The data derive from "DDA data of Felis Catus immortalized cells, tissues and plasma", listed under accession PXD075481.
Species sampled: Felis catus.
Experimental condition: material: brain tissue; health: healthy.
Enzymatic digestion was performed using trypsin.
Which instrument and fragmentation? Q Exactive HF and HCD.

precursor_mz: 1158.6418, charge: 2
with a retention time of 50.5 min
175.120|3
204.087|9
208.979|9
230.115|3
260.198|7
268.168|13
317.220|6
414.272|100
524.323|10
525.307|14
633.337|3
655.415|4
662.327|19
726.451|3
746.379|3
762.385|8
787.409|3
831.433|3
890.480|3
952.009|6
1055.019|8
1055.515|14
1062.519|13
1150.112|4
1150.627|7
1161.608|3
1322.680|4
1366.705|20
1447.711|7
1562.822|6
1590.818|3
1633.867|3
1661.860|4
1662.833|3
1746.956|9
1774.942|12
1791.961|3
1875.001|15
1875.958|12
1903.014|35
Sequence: YREALEKGDVTTQVALQPGLK [very high, 99%]
Modified residues: none | Elemental formula: C102H170N28O33 | Matched intensity: 69% | Cleavages seen: 12 of 20 | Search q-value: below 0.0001 | Protein match: Superoxide dismutase (SOD2, A0ABI7Z3P6) | Protein's organism: Felis catus | Order not fixed by the main ion series: Y1-L5, G8-D9, T11-Q13, L20-K21
Assignments: 230.115 [internal TQ], 260.198 [y2], 268.168 [internal PGL], 317.220 [y3], 414.272 [y4], 525.307 [y5-NH3], 633.337 [b5], 655.415 [y6], 726.451 [y7], 746.379 [b13^2], 762.385 [b6], 787.409 [b14-NH3^2], 831.433 [b15^2], 890.480 [b7], 952.009 [b17^2], 1062.519 [b9], 1150.112 [prec-NH3^2], 1161.608 [b10], 1562.822 [a14], 1590.818 [b14], 1633.867 [a15], 1661.860 [b15], 1746.956 [a16], 1774.942 [b16], 1875.001 [a17], 1903.014 [b17]